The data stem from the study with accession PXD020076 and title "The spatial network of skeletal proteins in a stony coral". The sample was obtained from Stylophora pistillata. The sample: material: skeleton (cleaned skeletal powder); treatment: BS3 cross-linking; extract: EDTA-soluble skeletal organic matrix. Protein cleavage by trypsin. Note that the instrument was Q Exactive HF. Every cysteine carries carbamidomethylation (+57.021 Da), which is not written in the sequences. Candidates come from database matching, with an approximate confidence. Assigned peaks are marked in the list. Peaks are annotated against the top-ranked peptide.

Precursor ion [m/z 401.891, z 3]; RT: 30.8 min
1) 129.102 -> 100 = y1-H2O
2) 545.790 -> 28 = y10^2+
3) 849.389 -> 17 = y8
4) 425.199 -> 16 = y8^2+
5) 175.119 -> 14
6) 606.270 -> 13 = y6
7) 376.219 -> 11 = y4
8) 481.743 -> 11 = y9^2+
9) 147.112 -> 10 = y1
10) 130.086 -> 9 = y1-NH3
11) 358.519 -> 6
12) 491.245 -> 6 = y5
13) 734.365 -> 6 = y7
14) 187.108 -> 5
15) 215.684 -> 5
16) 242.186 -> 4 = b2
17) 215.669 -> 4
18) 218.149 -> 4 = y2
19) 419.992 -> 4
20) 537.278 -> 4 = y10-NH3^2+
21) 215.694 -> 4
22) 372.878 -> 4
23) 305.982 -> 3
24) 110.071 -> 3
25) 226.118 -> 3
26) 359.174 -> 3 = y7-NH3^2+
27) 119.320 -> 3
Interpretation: LKIDKDN(deam)GTAK
Confidence: 99%
Formula: C51H90N14O19
Bonds covered: 9 of 10
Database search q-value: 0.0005
Protein: Carbonic anhydrase 2 (CA2, A0A2B4RT58)
Protein's organism: Stylophora pistillata